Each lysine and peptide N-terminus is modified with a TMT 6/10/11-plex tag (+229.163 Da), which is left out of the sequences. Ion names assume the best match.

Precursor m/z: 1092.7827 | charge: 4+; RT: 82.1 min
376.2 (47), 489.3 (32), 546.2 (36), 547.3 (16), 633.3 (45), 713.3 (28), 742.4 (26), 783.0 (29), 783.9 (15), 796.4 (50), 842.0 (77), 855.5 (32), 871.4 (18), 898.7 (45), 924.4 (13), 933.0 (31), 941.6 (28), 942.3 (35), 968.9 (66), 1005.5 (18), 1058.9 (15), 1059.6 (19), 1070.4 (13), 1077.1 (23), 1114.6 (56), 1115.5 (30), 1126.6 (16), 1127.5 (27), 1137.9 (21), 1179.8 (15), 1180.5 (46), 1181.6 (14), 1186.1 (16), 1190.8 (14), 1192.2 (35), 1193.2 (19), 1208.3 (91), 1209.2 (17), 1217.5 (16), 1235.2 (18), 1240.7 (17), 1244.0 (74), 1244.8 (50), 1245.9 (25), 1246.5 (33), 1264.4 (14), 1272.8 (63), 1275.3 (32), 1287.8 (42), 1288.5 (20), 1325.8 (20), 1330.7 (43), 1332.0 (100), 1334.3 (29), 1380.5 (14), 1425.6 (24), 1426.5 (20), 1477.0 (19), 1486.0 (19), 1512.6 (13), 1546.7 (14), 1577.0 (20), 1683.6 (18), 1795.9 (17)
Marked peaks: 376.2 -> y1, 489.3 -> y2, 546.2 -> y3, 633.3 -> y4, 796.4 -> y5, 1217.5 -> y8, 1380.5 -> y9, 855.5 -> y12(2+), 1005.5 -> y15(2+), 1126.6 -> y17(2+), 1208.3 -> y18(2+), 742.4 -> b6, 871.4 -> b7, 1114.6 -> b9, 1425.6 -> b12, 1512.6 -> b13, 842.0 -> b15(2+), 1795.9 -> b16, 1058.9 -> b19(2+), 1180.5 -> b21(2+), 1272.8 -> b23(2+), 1070.4 -> y7-H2O, 941.6 -> y14(2+) or y6-H2O, 1244.0 -> b22(2+) or y19(2+), 547.3 -> y3 13C, 1115.5 -> b9 13C, 1426.5 -> b12 13C
What it could be:
* VGSVAVEDQPDVSAVLSAYNQQGDPTMYEEYYSGLK (high)
Calculated monoisotopic mass: 4367.1197 Da; Mass error: -4.1 ppm; Intensity explained: 48%; From protein: Transcription initiation factor TFIID subunit 5 (TAF5, Q15542); Position in protein: 187-222; Observed mass: 4367.102 Da; Order taken from the database: V1-V6, D8-Q9, P10-V12, A14-V15, S17-A18, N20-Q21, Q22-G23, P25-M27, E29-Y31

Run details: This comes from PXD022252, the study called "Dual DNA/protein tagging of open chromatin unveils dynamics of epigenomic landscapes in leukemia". Source species: Homo sapiens. Recorded for this sample: material: nuclear lysate; extract: streptavidin enrichment of biotin-tagged chromatin proteins. For digestion, trypsin was used. The peptide ions were fragmented by CID; the mass spectrometer was LTQ Orbitrap. Fragment masses are of low resolution, good to about 0.5 m/z.